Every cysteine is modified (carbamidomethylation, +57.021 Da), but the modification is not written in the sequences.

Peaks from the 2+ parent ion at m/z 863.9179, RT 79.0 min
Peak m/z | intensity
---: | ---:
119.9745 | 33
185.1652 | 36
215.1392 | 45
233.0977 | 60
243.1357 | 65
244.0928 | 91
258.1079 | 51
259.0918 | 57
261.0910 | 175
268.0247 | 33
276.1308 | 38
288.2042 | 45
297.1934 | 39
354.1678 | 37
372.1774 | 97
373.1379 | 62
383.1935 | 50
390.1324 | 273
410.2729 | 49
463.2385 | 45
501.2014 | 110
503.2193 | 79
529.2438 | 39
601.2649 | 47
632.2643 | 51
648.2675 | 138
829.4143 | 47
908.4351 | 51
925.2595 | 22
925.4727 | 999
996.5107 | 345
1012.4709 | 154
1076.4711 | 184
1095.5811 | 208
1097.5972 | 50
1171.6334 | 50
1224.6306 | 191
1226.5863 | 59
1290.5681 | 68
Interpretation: MEEIEVAPPQEGEIR (99%)
Chemical formula: C73H119N19O27S; Theoretical neutral mass: 1725.8244 Da; Error: -1.8 ppm; Taxon: Danio rerio; Measured neutral mass: 1725.821 Da; Peptide ends: one end was not made by the enzyme; Residues the ladder does not order: M1-E2, P8-E13, I14-R15
Assigned peaks: y2 at 288.2042, y8 at 925.4727, y8^2 at 463.2385, y9 at 996.5107, y10 at 1095.5811, y11 at 1224.6306, b2 at 261.0910, b3 at 390.1324, b4 at 503.2193, b5 at 632.2643, y8-NH3 at 908.4351, a2 at 233.0977, int EI-CO at 215.1392, int EI at 243.1357, int QE at 258.1079, int EE at 259.0918, int EEI-H2O at 354.1678, int EEI at 372.1774

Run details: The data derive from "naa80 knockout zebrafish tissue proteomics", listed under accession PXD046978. This sample is of Danio rerio origin. Experimental condition: material: gut; genotype: wild type. Proteolysis: trypsin. Precursors were fragmented using HCD; instrument: Orbitrap Exploris 480.